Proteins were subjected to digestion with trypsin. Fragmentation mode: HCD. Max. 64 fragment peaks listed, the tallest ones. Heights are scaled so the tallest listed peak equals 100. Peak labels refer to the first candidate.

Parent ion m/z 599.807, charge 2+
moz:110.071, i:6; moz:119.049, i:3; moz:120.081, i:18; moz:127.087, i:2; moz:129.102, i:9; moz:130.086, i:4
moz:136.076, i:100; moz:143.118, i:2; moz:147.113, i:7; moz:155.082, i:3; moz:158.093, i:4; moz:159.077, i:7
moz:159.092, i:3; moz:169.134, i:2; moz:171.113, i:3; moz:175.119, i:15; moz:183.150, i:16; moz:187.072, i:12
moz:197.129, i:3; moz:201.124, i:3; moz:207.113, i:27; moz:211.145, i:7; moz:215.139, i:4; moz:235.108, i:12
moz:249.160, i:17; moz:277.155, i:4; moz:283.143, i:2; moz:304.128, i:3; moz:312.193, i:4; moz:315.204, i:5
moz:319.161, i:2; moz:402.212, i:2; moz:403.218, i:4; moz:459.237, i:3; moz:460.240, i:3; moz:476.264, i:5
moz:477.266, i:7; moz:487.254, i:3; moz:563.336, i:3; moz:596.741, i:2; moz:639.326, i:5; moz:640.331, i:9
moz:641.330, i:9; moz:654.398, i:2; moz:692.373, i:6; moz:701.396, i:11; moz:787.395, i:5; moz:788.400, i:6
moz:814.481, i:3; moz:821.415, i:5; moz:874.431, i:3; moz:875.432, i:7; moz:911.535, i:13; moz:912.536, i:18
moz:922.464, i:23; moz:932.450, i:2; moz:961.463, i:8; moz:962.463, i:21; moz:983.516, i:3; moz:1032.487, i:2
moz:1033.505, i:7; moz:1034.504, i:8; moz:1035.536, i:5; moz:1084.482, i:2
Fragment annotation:
y1: 175.119
y4: 563.336
y5: 692.373
y6: 821.415
y7: 922.464
b2: 277.155
y1-NH3: 158.093
a2: 249.160
immonium F: 120.081
immonium Y: 136.076
Shortlist:
#1 YLTEEQIFR (confidence 99%)
Mods: none; Matched intensity: 37%; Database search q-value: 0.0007; Measured neutral mass: 1197.599 Da; Residues whose order the peaks leave open: Y1-L2, Q6-F8